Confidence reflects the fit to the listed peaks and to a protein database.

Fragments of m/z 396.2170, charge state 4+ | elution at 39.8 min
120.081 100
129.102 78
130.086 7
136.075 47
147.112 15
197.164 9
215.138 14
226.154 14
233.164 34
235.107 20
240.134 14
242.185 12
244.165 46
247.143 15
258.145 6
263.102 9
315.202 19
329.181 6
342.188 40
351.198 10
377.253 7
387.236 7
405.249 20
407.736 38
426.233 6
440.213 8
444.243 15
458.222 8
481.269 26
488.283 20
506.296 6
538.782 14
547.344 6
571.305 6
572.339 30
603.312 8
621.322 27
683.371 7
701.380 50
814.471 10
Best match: KIYTDFIEKEAPK (99%)
Modified residues: none
Elemental formula: C74H116N16O22
Explained intensity: 88%
Bond coverage: 11 of 12
Protein match: Regulator of G-protein signaling 2 (RGS2, P41220)
Species: Homo sapiens
Order not shown by the fragments: K1-I2
Marked peaks:
120.081 100 Imm-F
129.102 78 y1-H2O
130.086 7 y1-NH3
136.075 47 Imm-Y
147.112 15 y1
197.164 9 ?
215.138 14 ?
226.154 14 y2-H2O
233.164 34 ?
235.107 20 int. DF-CO
240.134 14 int. EK-H2O
242.185 12 b2
244.165 46 y2
247.143 15 ?
258.145 6 int. EK
263.102 9 int. DF
315.202 19 y3
329.181 6 int. KEA
342.188 40 y6-H2O^2
351.198 10 ?
377.253 7 a3
387.236 7 b3-H2O
405.249 20 b3
407.736 38 y7^2
426.233 6 y4-H2O
440.213 8 ?
444.243 15 y4
458.222 8 int. EKEA
481.269 26 y8^2
488.283 20 b4-H2O
506.296 6 b4
538.782 14 y9^2
547.344 6 ?
571.305 6 ?
572.339 30 y5
603.312 8 b5-H2O
621.322 27 b5
683.371 7 y6-H2O
701.380 50 y6
814.471 10 y7

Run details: The sample is from Homo sapiens. For digestion, trypsin was used. Method used for fragmentation: HCD.